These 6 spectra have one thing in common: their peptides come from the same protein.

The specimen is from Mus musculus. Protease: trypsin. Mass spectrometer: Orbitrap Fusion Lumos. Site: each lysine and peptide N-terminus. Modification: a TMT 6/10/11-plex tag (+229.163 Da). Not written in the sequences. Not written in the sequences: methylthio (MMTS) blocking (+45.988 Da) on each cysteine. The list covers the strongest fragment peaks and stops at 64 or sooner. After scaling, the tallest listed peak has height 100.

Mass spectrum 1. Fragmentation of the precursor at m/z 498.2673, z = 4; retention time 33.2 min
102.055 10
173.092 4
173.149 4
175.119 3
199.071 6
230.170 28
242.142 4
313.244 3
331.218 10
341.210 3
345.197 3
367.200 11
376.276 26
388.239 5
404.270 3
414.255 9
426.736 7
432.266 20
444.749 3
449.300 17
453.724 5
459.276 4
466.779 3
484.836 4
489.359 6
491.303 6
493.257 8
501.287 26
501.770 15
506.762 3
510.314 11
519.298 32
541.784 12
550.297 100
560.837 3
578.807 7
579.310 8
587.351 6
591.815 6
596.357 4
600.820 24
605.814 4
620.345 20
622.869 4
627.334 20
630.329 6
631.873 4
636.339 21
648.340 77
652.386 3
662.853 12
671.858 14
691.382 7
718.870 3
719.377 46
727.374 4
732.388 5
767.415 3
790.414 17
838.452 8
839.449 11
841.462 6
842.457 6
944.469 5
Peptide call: TTSEAATPNRY[Phospho]LK
Conf.: secure
Ions assigned: y1+ (376.28); y2+ (489.36); y3+ (732.39); y4++ (444.75); y5++ (501.77); y6++ (550.30); y6+++ (367.20); y7++ (600.82); y8++ (636.34); y9++ (671.86); b1+ (331.22); b2+ (432.27); b3+ (519.30); b4+ (648.34); b5+ (719.38); b6+ (790.41); y5-NH3++ (493.26); y6-NH3++ (541.78); y7-H2O++ (591.82); y8-H2O++ (627.33); y9-H2O++ (662.85); y10-H2O++ (727.37); b2-H2O+ (414.26); b3-H2O+ (501.29); b4-H2O+ (630.33); a2+ (404.27); a3+ (491.30); a4+ (620.35); a5+ (691.38); internal AT (173.09); immonium E (102.06); whole tag (230.17)

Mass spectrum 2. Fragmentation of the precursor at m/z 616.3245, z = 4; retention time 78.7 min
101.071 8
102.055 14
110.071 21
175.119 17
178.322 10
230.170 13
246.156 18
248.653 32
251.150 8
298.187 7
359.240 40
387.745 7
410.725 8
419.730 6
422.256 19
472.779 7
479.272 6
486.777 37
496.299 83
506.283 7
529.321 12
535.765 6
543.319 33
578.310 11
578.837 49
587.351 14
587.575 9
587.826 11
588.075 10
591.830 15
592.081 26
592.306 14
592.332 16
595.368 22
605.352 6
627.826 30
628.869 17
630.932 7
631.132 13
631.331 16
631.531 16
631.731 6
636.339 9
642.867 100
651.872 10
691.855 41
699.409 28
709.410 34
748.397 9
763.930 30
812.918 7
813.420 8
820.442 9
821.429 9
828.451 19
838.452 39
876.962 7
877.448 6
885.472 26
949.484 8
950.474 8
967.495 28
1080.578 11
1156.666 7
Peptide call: QRFLS[Phospho]ELAQLEENVHLAR
Conf.: secure
Ions assigned: y1+ (175.12); y2+ (246.16); y3+ (359.24); y4+ (496.30); y4++ (248.65); y5+ (595.37); y5++ (298.19); y6+ (709.41); y7+ (838.45); y7++ (419.73); y8+ (967.50); y9+ (1080.58); b4++ (387.75); b6++ (535.77); b7++ (592.31); b8++ (627.83); b9++ (691.86); b10++ (748.40); b11++ (812.92); y4-NH3+ (479.27); y7-H2O+ (820.44); y7-NH3+ (821.43); y7-H2O++ (410.73); y8-H2O+ (949.48); y8-NH3+ (950.47); y11-H2O++ (631.33); b5-H3PO4++ (422.26); b6-H3PO4++ (486.78); b7-H3PO4++ (543.32); b8-H3PO4+ (1156.67); b8-H3PO4++ (578.84); b9-H3PO4++ (642.87); b10-H3PO4++ (699.41); b11-H3PO4++ (763.93); b12-H3PO4++ (828.45); b13-H3PO4++ (885.47); parent-H3PO4++++ (591.83); internal HL (251.15); immonium Q (101.07); immonium E (102.06); immonium H (110.07); whole tag (230.17); parent-H3PO4++++ M+1 (592.08); parent-H3PO4++++ M+2 (592.33); b11++ M+1 (813.42)

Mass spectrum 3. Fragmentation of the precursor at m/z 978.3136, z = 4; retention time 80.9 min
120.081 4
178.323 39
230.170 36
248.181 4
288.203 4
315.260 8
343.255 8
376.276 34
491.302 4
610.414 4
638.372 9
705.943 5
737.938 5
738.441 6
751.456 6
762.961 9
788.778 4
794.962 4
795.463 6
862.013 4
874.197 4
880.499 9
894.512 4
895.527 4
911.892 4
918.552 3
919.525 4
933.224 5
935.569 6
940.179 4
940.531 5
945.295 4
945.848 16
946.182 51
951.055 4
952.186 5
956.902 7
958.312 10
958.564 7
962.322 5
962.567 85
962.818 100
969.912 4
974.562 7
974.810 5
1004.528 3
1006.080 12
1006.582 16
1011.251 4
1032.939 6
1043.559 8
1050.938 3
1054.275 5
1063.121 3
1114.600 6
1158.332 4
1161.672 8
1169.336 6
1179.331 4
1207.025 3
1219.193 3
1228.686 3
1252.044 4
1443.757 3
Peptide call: LM[Oxidation]ALSNEIKNPTIPLKSELAYEIFDK
Conf.: secure
Ions assigned: y1+ (376.28); y2+ (491.30); y3+ (638.37); y4+ (751.46); y5+ (880.50); y6+ (1043.56); y7+ (1114.60); y10+ (1443.76); y13++ (1006.08); y16++ (1161.67); b1+ (343.26); b7+ (1004.53); b9++ (737.94); b10++ (794.96); b4-CH4SO+ (610.41); b7-CH4SO+ (940.53); a1+ (315.26); parent-CH4SO++++ (962.32); immonium F (120.08); whole tag (230.17); b9++ M+1 (738.44); b10++ M+1 (795.46); y13++ M+1 (1006.58)

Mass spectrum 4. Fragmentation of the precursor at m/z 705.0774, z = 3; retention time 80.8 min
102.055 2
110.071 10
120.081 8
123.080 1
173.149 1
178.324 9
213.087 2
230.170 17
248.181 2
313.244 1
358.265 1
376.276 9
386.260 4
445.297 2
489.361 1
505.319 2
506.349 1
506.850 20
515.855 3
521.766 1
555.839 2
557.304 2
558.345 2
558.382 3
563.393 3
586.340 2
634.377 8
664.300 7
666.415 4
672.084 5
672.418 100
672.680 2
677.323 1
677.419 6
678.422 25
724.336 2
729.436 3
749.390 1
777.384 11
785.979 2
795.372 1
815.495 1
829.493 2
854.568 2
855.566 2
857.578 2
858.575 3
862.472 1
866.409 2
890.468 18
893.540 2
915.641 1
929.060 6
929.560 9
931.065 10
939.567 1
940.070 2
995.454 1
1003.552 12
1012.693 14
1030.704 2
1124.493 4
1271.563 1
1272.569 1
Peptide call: GVCELLIPKLS[Phospho]K
Conf.: secure
Ions assigned: y1+ (376.28); y5++ (555.84); b2+ (386.26); b4+ (664.30); b5+ (777.38); b6+ (890.47); b7+ (1003.55); b9++ (729.44); b10++ (785.98); y2-H3PO4+ (445.30); y3-H3PO4+ (558.38); y4-H3PO4+ (915.64); y5-H3PO4+ (1012.69); y5-H3PO4++ (506.85); y6-H3PO4++ (563.39); y10-H3PO4++ (815.50); a2+ (358.27); a5+ (749.39); a6+ (862.47); parent-H3PO4+++ (672.42); immonium E (102.06); whole tag (230.17)

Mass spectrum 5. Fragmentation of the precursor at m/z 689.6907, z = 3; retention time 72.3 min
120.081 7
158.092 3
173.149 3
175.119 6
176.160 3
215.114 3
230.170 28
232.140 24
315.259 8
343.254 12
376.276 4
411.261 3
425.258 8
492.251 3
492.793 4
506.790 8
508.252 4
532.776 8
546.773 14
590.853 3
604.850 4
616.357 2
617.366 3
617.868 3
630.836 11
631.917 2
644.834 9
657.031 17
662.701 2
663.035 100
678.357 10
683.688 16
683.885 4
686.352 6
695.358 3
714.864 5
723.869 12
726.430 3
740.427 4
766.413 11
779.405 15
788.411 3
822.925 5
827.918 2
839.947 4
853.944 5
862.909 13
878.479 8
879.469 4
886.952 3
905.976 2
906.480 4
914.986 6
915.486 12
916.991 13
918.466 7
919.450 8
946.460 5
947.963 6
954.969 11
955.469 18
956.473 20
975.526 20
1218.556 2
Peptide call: ICKY[Phospho]PVTGLFEGR
Conf.: secure
Ions assigned: y1+ (175.12); y2+ (232.14); y4+ (508.25); y6+ (678.36); y7+ (779.41); y8+ (878.48); y9+ (975.53); y10+ (1218.56); y11++ (788.41); y12++ (862.91); b1+ (343.25); b2+ (492.25); b3++ (425.26); b4++ (546.77); b6++ (644.83); b7++ (695.36); b8++ (723.87); b10++ (853.94); b11++ (918.47); y1-NH3+ (158.09); y2-NH3+ (215.11); b7-H2O++ (686.35); b8-H2O++ (714.86); a1+ (315.26); parent-H3PO4+++ (657.03); parent-H2O+++ (683.69); immonium F (120.08); whole tag (230.17)

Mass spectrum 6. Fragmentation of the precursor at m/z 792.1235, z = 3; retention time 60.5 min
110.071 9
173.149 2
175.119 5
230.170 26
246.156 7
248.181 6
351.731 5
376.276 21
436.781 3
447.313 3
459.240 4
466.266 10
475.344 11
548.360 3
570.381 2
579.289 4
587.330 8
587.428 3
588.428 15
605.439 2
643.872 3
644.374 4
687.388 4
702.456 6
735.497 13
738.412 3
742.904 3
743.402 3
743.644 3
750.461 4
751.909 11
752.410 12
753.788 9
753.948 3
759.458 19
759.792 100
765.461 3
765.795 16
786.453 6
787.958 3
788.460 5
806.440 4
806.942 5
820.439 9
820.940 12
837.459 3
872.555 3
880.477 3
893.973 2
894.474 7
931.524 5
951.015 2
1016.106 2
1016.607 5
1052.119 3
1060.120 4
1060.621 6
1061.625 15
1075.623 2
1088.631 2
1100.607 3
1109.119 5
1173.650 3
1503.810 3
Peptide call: NDKDIELSEHFLVK
Conf.: secure
Ions assigned: y1+ (376.28); y2+ (475.34); y3+ (588.43); y4+ (735.50); y5+ (872.56); y5++ (436.78); y7+ (1088.63); b2+ (459.24); b4+ (931.52); b4++ (466.27); b6+ (1173.65); b6++ (587.33); b7++ (643.87); b8++ (687.39); b9++ (751.91); b10++ (820.44); b11++ (893.97); b9-H2O++ (742.90); b9-NH3++ (743.40); parent-NH3+++ (786.45); immonium H (110.07); whole tag (230.17); b7++ M+1 (644.37); b9++ M+1 (752.41); b10++ M+1 (820.94)

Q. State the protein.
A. Myomesin 2 (Myom2, Q14BI5).

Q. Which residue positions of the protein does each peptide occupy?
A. QRFLSELAQLEENVHLAR (102-119), ICKYPVTGLFEGR (439-451), TTSEAATPNRYLK (861-873), LMALSNEIKNPTIPLKSELAYEIFDK (1004-1029), GVCELLIPKLSK (1181-1192), NDKDIELSEHFLVK (1381-1394).

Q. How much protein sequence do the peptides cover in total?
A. Covered residues: 96/1463 (7%).